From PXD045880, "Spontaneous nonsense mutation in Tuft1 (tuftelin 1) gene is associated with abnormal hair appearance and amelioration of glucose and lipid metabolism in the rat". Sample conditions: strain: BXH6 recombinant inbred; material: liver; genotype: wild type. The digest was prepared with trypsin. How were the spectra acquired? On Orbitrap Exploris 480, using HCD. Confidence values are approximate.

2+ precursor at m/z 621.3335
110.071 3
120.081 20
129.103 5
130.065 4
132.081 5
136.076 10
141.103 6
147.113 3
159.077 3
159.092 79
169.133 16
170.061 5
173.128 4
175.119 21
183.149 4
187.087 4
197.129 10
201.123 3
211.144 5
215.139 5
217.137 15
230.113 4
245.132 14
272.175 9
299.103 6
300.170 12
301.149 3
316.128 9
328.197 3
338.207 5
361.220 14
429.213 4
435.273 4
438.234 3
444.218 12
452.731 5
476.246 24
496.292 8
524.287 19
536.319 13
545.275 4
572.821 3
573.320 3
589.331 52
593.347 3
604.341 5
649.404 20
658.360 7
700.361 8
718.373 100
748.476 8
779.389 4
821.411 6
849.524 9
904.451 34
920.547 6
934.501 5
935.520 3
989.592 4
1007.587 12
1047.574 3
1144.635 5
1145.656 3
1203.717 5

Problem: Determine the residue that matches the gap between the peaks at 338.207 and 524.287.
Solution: Gap of 186.080 observed, consistent with residue mass 186.079 for tryptophan (W).

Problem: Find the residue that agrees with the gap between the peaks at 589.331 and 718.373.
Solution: Subtraction gives 129.042, which matches the residue mass of glutamate (E) (129.043).

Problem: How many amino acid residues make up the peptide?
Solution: 10 residues.

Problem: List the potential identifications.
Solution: (-17.03)-QILWELDSVR (confidence 99%)

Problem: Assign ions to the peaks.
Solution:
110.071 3 ?
120.081 20 ?
129.103 5 ?
130.065 4 ?
132.081 5 ?
136.076 10 ?
141.103 6 ?
147.113 3 ?
159.077 3 ?
159.092 79 immonium W
169.133 16 ?
170.061 5 ?
173.128 4 ?
175.119 21 y1
183.149 4 ?
187.087 4 ?
197.129 10 a2
201.123 3 ?
211.144 5 ?
215.139 5 ?
217.137 15 ?
230.113 4 ?
245.132 14 ?
272.175 9 LW-CO internal
299.103 6 ?
300.170 12 LW internal
301.149 3 ?
316.128 9 WE internal
328.197 3 ?
338.207 5 b3
361.220 14 y3
429.213 4 LWE internal
435.273 4 ?
438.234 3 ?
444.218 12 y7-NH3++
452.731 5 y7++
476.246 24 y4
496.292 8 a4
524.287 19 b4
536.319 13 ?
545.275 4 ?
572.821 3 ?
573.320 3 ?
589.331 52 y5
593.347 3 ?
604.341 5 ?
649.404 20 ?
658.360 7 ?
700.361 8 y6-H2O
718.373 100 y6
748.476 8 ?
779.389 4 ?
821.411 6 ?
849.524 9 ?
904.451 34 y7
920.547 6 ?
934.501 5 ?
935.520 3 ?
989.592 4 ?
1007.587 12 ?
1047.574 3 ?
1144.635 5 ?
1145.656 3 ?
1203.717 5 ?

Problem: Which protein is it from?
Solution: Tryptophan 2,3-dioxygenase (Tdo2, P21643), residues 85 to 94.